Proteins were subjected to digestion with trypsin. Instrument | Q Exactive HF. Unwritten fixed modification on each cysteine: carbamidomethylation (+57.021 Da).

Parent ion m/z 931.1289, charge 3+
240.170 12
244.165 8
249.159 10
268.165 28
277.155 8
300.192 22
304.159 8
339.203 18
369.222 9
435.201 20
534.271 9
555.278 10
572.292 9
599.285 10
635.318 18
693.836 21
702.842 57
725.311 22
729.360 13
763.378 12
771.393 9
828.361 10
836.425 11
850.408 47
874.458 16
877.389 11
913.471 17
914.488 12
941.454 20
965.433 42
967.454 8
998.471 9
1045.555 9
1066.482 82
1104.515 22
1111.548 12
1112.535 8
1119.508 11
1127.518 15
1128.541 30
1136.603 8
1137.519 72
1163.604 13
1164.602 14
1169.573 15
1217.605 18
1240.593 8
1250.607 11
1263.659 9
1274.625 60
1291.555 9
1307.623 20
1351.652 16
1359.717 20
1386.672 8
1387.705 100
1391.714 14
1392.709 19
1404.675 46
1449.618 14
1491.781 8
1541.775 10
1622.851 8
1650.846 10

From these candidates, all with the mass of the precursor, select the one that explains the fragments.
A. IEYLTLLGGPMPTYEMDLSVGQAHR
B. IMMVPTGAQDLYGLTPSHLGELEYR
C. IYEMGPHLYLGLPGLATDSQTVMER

It is C, IYEMGPHLYLGLPGLATDSQTVMER. Number of matched b and y ions: 0 for A, 2 for B and 21 for C.

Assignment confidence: 99%
Fragment matches: a2 249.159; GLP internal 268.165; b2 277.155; y2 304.159; PGLA internal 339.203; y3 435.201; y4 534.271; PGLATD internal 555.278; y5 635.318; y13-H2O 2+ 693.836; y13 2+ 702.842; y6 763.378; b14 2+ 771.393; y7 850.408; b8 941.454; y8 965.433; y9 1066.482; b9 1104.515; y10-H2O 1119.508; y10 1137.519; b10 1217.605; y11 1250.607; b11 1274.625; y12 1307.623; a12 1359.717; y13-H2O 1386.672; b12 1387.705; y13 1404.675; b14 1541.775